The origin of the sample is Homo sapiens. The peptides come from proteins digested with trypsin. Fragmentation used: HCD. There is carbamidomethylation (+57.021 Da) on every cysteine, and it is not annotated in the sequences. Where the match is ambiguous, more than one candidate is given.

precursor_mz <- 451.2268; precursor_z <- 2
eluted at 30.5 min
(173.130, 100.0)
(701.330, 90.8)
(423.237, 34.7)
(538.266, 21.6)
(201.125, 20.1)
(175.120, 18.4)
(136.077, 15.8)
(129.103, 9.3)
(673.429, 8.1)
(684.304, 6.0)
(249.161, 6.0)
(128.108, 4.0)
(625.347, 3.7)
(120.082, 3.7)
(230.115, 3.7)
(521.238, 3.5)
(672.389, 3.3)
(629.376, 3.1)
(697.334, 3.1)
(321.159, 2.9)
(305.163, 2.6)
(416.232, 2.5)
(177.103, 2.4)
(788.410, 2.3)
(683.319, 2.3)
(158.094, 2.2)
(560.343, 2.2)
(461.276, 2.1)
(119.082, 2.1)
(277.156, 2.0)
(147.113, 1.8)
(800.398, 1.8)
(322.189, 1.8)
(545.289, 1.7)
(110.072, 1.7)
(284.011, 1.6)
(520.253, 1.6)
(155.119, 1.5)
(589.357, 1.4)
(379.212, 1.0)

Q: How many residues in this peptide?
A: 7 residues.

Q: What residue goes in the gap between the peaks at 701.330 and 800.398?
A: Delta = 99.068; match: valine (V) (residue mass 99.068).

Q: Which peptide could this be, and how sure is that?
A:
1. TVYN(+0.98)TFR | almost certain

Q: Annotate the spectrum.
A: imm. F (120.082), imm. Y (136.077), y1-17 (158.094), a2 (173.130), y1 (175.120), b2 (201.125), y2-17 (305.163), y2 (322.189), y3 (423.237), y4-18 (520.253), y4-17 (521.238), y4 (538.266), y5-18 (683.319), y5-17 (684.304), y5 (701.330), y6 (800.398)

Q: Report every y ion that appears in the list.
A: y1, y2, y3, y4, y5 and y6.

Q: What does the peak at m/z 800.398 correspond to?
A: The identity of the m/z 800.398 peak is y6: the last 6 residues (VYNTFR), charge 1+.